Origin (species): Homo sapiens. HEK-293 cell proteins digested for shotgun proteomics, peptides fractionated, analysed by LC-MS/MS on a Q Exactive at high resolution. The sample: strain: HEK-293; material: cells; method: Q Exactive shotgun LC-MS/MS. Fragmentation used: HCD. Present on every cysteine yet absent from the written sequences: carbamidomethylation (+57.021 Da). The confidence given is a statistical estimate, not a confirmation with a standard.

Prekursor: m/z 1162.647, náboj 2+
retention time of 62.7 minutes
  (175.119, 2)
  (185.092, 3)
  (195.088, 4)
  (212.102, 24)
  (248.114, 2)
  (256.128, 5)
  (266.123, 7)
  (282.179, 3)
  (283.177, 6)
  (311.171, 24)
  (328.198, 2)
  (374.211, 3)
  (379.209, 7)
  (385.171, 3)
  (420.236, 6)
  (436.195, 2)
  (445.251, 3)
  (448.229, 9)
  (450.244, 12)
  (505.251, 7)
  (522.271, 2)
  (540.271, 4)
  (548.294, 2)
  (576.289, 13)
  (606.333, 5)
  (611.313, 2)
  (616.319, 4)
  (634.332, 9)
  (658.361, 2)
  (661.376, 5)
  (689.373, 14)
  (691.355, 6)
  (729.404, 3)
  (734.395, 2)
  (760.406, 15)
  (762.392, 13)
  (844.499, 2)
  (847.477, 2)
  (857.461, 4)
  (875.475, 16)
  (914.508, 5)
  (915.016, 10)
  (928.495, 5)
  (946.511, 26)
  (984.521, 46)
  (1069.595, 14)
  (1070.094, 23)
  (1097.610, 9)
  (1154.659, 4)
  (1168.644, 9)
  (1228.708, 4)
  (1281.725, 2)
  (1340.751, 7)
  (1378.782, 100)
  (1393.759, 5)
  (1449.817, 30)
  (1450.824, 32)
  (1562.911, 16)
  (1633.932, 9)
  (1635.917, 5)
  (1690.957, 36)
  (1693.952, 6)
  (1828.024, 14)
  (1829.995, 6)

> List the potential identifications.
SVPNVHGALAPLAIPSAAAAAAAAGR
Estimated confidence: 0.99

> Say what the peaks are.
y(16) 1378.78, y(12) 984.52, y(20) 1690.96, y(17) 13C 1450.82, y(17) 1449.82, b(10) 946.51, int. VPN 311.17, int. PN 212.10, y(24)++ 13C 1070.09, y(18) 1562.91, b(9) 875.48, y(24)++ 1069.60, y(21) 1828.02, b(8) 762.39, int. PNVHGA 576.29, y(21)++ 13C 915.02, y(14) 1168.64, y(19) 1633.93, b(6) 634.33, int. PNVH 448.23, y(13) 1097.61, int. HGAL 379.21, b(14) 1340.75, int. PNVHG 505.25, int. HGA 266.12, b(7) 691.36, y(21)++ 914.51, b(10)-H2O 928.50, a(6) 606.33, int. PSA 256.13, b(6)-H2O 616.32, int. HG 195.09, b(9)-H2O 857.46, int. PS 185.09, y(9) 729.40, int. LAP 282.18, y(5) 445.25, y(4) 374.21, a(8) 734.40, y(1) 175.12, a(9) 847.48, y(8) 658.36, y(15) 1281.73

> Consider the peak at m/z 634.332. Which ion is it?
At m/z 634.332 the ion is b(6), which denotes the first 6 residues (SVPNVH), charge 1+.

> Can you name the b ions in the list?
b6, b7, b8, b9, b10 and b14.

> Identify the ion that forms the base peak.
m/z 1378.782 corresponds to y(16), i.e. the last 16 residues (PLAIPSAAAAAAAAGR), charge 1+.